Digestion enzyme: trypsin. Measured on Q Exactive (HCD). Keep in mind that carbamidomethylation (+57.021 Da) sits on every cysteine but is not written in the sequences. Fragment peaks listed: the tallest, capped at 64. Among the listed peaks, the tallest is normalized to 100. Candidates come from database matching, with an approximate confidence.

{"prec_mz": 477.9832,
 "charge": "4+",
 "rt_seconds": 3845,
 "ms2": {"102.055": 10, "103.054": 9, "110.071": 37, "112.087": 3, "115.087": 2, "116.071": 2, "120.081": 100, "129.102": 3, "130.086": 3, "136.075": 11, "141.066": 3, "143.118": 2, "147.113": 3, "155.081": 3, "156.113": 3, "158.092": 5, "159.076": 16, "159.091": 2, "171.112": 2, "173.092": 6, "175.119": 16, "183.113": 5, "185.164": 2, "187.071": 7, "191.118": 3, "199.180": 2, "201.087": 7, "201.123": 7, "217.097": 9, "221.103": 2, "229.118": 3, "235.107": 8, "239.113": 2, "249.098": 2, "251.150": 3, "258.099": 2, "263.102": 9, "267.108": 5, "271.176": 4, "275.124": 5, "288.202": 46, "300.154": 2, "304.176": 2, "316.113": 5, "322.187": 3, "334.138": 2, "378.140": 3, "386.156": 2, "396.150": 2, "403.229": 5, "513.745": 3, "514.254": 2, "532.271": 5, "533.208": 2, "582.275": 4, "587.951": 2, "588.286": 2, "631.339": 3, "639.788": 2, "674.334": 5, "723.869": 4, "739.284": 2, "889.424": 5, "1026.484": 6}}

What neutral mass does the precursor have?
A neutral mass of 1907.904 Da follows from (m/z − 1.00728) × 4.

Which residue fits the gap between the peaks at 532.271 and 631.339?
The gap is 99.068, which matches valine (V), residue mass 99.068.

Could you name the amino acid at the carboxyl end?
Arginine (R)

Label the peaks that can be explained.
y1 +R = 175.119; y2 +L = 288.202; y3 +D = 403.229; y4 +E = 532.271; y5 +V = 631.339; y7 +EE = 889.424; y8 +H = 1026.484; y8(2+) = 513.745; y9(2+) +H = 582.275; y11(2+) +AL = 674.334; y12(2+) +V = 723.869; y15(3+) +DAE = 587.951; b2 +FD = 263.102; b3 +A = 334.138; b11(2+) = 639.788; y1-17 = 158.092; y2-17 = 271.176; a2 = 235.107; internal-VA-28 = 143.118; internal-DA-28 = 159.076; internal-VA = 171.112; internal-AE-28 = 173.092; internal-DA = 187.071; internal-AE = 201.087; internal-EV-28 = 201.123; internal-EV = 229.118; internal-HE-28 = 239.113; internal-HE-18 = 249.098; internal-LH = 251.150; internal-HE = 267.108; internal-HH = 275.124; internal-AEV = 300.154; internal-DAE = 316.113; internal-ALH = 322.187; internal-HEE-18 = 378.140; internal-HEE = 396.150; internal-HHEE = 533.208; imm E = 102.055; imm H = 110.071; imm R-17 = 112.087; imm F = 120.081; y15(3+) isotope = 588.286

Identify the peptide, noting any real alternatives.
FDAEVALHHEEVEDLR - secure

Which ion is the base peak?
The signal at m/z 120.081 corresponds to imm F, namely the immonium ion of phenylalanine.

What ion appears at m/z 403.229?
At m/z 403.229: y3, corresponding to the last 3 residues (DLR), charge 1+.

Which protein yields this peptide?
Paramyosin (Q01202), residues 307 to 322 (other genes whose proteins hold it: 2).

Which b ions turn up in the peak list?
b2, b3 and b11.